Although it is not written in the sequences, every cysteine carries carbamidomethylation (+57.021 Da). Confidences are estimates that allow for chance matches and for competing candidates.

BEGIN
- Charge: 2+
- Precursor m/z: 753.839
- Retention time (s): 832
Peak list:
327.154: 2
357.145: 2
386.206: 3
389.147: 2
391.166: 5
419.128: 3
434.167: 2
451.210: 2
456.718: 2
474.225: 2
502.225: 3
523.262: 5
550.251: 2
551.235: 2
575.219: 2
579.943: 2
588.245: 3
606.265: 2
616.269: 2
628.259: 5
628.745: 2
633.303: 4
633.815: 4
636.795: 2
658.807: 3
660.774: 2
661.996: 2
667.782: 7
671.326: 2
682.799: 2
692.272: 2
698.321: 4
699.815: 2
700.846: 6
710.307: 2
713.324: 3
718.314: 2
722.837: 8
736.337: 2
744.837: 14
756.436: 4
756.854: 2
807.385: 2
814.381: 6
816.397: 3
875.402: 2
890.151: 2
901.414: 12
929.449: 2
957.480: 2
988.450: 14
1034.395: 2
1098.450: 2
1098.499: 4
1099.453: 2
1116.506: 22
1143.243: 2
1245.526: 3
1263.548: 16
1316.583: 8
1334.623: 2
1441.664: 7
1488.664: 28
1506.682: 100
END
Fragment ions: b4 = 391.17 | int. AM(ox)QS = 434.17 | y8(2+) = 451.21 | y4 = 523.26 | y10-NH3(2+) = 550.25 | b6-H2O = 588.25 | b6 = 606.27 | y12(2+) = 667.78 | y13(2+) = 718.31 | parent-H2O(2+) = 744.84 | y7 = 814.38 | y8 = 901.41 | y9 = 988.45 | b11 = 1098.45 | y10-H2O = 1098.50 | b11 iso1 = 1099.45 | y10 = 1116.51 | y11-H2O = 1245.53 | y11 = 1263.55 | y12-H2O = 1316.58
Proposed peptide: ATAM(ox)QSSGSFNYAR
Estimated probability: 99%
Not ruled out: -
Mods: oxidation on M4
Theoretical neutral mass: 1505.6569 Da
Source protein: Palladin (Palld, Q9ET54)
Organism: Mus musculus
Residues whose order the peaks leave open: G8-F10, Y12-R14

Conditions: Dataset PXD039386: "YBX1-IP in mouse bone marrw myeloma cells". The biological source of the sample is Mus musculus. Conditions of this sample: material: bone marrow myeloma cells; treatment: immunoprecipitation with anti-YBX1 antibody; extract: YBX1 immunoprecipitate, in-gel trypsin digest. Digestion enzyme: trypsin. Data were collected with CID fragmentation on Q Exactive HF.